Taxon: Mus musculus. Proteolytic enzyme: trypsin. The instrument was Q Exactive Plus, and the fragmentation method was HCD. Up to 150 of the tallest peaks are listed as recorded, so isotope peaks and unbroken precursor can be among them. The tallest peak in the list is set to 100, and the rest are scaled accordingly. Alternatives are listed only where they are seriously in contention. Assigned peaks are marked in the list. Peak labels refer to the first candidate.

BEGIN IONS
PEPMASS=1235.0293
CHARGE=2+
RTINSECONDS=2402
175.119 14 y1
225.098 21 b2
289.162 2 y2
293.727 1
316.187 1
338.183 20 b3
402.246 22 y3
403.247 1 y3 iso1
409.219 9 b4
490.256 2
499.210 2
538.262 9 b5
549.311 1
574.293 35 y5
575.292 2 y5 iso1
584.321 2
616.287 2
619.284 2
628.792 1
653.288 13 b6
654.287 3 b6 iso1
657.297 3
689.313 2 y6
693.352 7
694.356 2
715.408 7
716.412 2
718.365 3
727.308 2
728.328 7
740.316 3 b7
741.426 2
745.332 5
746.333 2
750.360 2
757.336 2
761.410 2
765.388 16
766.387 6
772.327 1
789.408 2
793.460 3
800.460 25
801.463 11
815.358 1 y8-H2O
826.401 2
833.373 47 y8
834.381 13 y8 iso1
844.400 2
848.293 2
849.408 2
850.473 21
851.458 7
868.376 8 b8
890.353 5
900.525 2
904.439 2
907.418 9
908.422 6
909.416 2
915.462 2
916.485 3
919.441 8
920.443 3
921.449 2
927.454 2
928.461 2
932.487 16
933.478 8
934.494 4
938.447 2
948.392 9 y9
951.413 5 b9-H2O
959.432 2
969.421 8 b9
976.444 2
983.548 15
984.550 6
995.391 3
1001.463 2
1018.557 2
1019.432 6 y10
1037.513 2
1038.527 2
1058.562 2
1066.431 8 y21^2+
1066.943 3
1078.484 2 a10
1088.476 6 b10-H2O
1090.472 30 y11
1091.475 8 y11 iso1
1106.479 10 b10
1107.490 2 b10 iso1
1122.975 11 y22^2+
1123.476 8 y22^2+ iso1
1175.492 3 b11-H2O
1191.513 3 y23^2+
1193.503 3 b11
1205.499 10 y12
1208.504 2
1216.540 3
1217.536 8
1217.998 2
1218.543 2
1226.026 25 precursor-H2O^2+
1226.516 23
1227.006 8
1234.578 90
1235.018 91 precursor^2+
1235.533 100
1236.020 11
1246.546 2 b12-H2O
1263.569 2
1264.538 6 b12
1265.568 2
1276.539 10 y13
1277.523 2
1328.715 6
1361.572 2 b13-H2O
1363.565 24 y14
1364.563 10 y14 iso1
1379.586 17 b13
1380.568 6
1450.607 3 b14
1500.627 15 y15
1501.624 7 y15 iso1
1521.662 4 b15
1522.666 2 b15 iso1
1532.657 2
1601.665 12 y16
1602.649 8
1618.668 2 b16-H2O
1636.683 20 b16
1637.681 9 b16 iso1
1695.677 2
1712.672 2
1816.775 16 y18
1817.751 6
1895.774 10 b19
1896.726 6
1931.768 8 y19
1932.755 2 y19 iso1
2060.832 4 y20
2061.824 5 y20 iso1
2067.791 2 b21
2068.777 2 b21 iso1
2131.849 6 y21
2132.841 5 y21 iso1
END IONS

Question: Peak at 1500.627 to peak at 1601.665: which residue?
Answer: Peak-to-peak difference 101.038; matches threonine (T), residue mass 101.048.

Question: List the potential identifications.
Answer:
  SHLAEDSQTHSADAADGSDGDLNR, 99%

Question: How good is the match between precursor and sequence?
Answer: Calculated m/z 1235.0291 implies an error of +0.2 ppm.

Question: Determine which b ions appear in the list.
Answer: b2, b3, b4, b5, b6, b7, b8, b9, b10, b11, b12, b13, b14, b15, b16, b19 and b21.

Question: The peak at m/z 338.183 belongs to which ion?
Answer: mz=338.183; ion=b3; description=the first 3 residues (SHL), charge 1+